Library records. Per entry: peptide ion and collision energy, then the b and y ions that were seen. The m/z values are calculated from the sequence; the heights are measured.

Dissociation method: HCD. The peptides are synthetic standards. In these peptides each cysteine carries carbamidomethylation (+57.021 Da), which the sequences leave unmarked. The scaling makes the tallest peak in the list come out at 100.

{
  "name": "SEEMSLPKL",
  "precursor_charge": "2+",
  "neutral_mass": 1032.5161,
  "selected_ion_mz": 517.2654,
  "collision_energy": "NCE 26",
  "peaks": {"132.102": [5.3, "y1"], "217.082": [74.7, "b2"], "260.197": [7.8, "y2"], "344.707": [0.9, "y6++"], "346.124": [35.1, "b3"], "357.250": [74.4, "y3"], "409.228": [2.3, "y7++"], "451.718": [1.2, "b8++"], "470.334": [12.8, "y4"], "473.749": [1.2, "y8++"], "477.165": [5.3, "b4"], "557.366": [35.4, "y5"], "564.197": [4.5, "b5"], "677.281": [2.8, "b6"], "688.406": [38.8, "y6"], "817.449": [100.0, "y7"], "946.491": [2.1, "y8"]}
}

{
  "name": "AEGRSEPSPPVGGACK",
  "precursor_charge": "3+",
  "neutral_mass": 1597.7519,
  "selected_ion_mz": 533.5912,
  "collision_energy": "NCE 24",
  "peaks": {"147.113": [4.5, "y1"], "201.087": [2.4, "b2"], "344.676": [2.4, "y7++"], "364.172": [3.0, "b7++"], "393.202": [100.0, "y8++"], "407.688": [10.7, "b8++"], "456.215": [10.7, "b9++"], "485.245": [3.2, "y10++"], "492.223": [7.5, "y5"], "504.741": [5.4, "b10++"], "554.275": [2.9, "b11++"], "591.292": [6.2, "y6"], "630.284": [7.5, "b6"], "688.345": [27.3, "y7"], "699.843": [3.8, "y14++"], "785.397": [11.2, "y8"], "814.369": [44.7, "b8"]}
}

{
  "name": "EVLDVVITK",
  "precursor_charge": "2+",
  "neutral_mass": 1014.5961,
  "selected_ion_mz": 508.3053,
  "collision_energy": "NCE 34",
  "peaks": {"147.113": [24.0, "y1"], "229.118": [66.6, "b2"], "248.160": [76.7, "y2"], "280.194": [0.9, "y5++"], "342.202": [5.6, "b3"], "361.245": [67.1, "y3"], "394.250": [5.4, "y7++"], "457.229": [2.3, "b4"], "460.313": [53.9, "y4"], "556.298": [1.5, "b5"], "559.381": [57.2, "y5"], "674.408": [100.0, "y6"], "787.492": [66.9, "y7"], "886.561": [2.5, "y8"]}
}

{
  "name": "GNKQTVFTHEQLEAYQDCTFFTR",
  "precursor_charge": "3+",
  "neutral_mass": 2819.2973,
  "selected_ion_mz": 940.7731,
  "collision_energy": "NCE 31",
  "peaks": {"172.072": [7.6, "b2"], "175.119": [19.1, "y1"], "276.167": [15.9, "y2"], "300.167": [18.4, "b3"], "423.235": [28.9, "y3"], "428.225": [33.5, "b4"], "529.273": [9.9, "b5"], "570.303": [21.1, "y4"], "571.783": [16.2, "b10++"], "628.341": [18.2, "b6"], "635.812": [39.5, "b11++"], "671.351": [36.3, "y5"], "692.354": [20.9, "b12++"], "756.876": [18.3, "b13++"], "792.394": [25.0, "b14++"], "831.382": [79.9, "y6"], "873.926": [11.5, "b15++"], "876.457": [9.5, "b8"], "946.409": [100.0, "y7"], "972.931": [28.4, "y15++"], "1013.516": [6.4, "b9"], "1023.455": [13.7, "y16++"], "1074.467": [94.9, "y8"], "1075.484": [46.4, "b18++"], "1096.989": [14.4, "y17++"], "1142.559": [9.4, "b10"], "1146.523": [11.7, "y18++"], "1197.047": [33.5, "y19++"], "1237.531": [80.0, "y9"], "1261.076": [23.2, "y20++"], "1308.568": [85.7, "y10"], "1437.610": [56.6, "y11"], "1550.694": [25.2, "y12"], "1583.781": [8.1, "b14"], "1678.753": [19.2, "y13"], "1807.796": [10.7, "y14"]}
}

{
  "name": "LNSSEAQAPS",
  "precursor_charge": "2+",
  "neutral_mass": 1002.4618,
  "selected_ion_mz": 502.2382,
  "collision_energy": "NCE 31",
  "peaks": {"203.103": [100.0, "y2"], "228.134": [2.9, "b2"], "274.140": [10.0, "y3"], "531.241": [1.8, "b5"], "602.278": [2.0, "y6"], "730.337": [1.5, "b7"], "801.374": [3.8, "b8"]}
}

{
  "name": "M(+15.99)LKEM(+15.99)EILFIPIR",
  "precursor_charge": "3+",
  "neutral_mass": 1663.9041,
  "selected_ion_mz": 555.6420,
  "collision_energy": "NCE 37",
  "peaks": {"175.119": [23.1, "y1"], "193.132": [5.8, "y3++"], "195.114": [0.4, "b3++"], "249.674": [0.5, "y4++"], "259.636": [0.5, "b4++"], "261.127": [5.3, "b2"], "288.203": [3.5, "y2"], "333.153": [5.9, "b5++"], "385.256": [72.8, "y3"], "389.222": [2.3, "b3"], "397.675": [12.8, "b6++"], "498.340": [33.5, "y4"], "518.264": [6.8, "b4"], "584.293": [0.6, "b9++"], "645.408": [100.0, "y5"], "665.300": [10.5, "b5"], "702.900": [0.7, "y11++"], "758.492": [79.8, "y6"], "794.342": [38.9, "b6"], "871.576": [4.6, "y7"], "907.426": [11.4, "b7"], "1000.619": [0.6, "y8"], "1020.510": [3.0, "b8"], "1167.579": [0.5, "b9"]}
}

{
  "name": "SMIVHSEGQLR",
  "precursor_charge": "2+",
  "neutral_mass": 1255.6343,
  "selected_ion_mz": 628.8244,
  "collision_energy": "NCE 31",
  "peaks": {"175.119": [7.3, "y1"], "219.080": [50.5, "b2"], "288.203": [2.2, "y2"], "332.164": [47.8, "b3"], "413.712": [64.7, "y7++"], "416.262": [1.3, "y3"], "431.232": [7.3, "b4"], "463.246": [27.1, "y8++"], "473.283": [13.7, "y4"], "519.788": [17.9, "y9++"], "568.291": [9.3, "b5"], "585.308": [5.4, "y10++"], "602.326": [16.2, "y5"], "655.323": [4.6, "b6"], "689.358": [77.9, "y6"], "784.366": [2.2, "b7"], "826.417": [100.0, "y7"], "925.485": [45.4, "y8"], "969.446": [2.2, "b9"], "1038.569": [12.8, "y9"], "1082.530": [1.9, "b10"]}
}

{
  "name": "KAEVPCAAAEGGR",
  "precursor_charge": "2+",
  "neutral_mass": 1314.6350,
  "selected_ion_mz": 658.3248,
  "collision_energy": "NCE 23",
  "peaks": {"200.139": [6.3, "b2"], "289.162": [5.6, "y3"], "329.182": [7.6, "b3"], "418.204": [1.1, "y4"], "428.250": [54.3, "b4"], "444.703": [8.7, "y9++"], "489.242": [2.1, "y5"], "494.237": [1.8, "y10++"], "525.303": [1.1, "b5"], "560.279": [1.7, "y6"], "594.277": [4.1, "y12++"], "631.316": [1.6, "y7"], "756.371": [1.6, "b7"], "791.346": [2.1, "y8"], "888.399": [100.0, "y9"], "898.445": [1.6, "b9"], "987.468": [9.6, "y10"], "1027.488": [5.0, "b10"], "1116.510": [10.7, "y11"], "1187.547": [15.1, "y12"]}
}

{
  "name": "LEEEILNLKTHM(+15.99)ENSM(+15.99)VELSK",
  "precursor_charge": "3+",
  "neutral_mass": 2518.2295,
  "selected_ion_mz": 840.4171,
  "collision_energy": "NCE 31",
  "peaks": {"147.113": [10.5, "y1"], "234.145": [21.4, "y2"], "243.134": [100.0, "b2"], "347.229": [21.6, "y3"], "372.177": [33.0, "b3"], "476.271": [11.7, "y4"], "501.219": [49.9, "b4"], "575.340": [4.7, "y5"], "614.303": [16.9, "b5"], "719.321": [3.9, "y12++"], "727.387": [7.3, "b6"], "783.369": [12.4, "y13++"], "809.407": [11.1, "y7"], "839.911": [11.6, "y14++"], "896.932": [21.5, "y15++"], "923.450": [8.2, "y8"], "953.474": [36.4, "y16++"], "1010.016": [19.3, "y17++"], "1022.490": [6.9, "b17++"], "1052.493": [8.3, "y9"], "1074.537": [19.3, "y18++"], "1139.059": [21.2, "y19++"], "1183.657": [5.3, "b10"], "1199.528": [5.0, "y10"], "1203.580": [11.1, "y20++"], "1336.587": [5.0, "y11"], "1437.635": [6.1, "y12"]}
}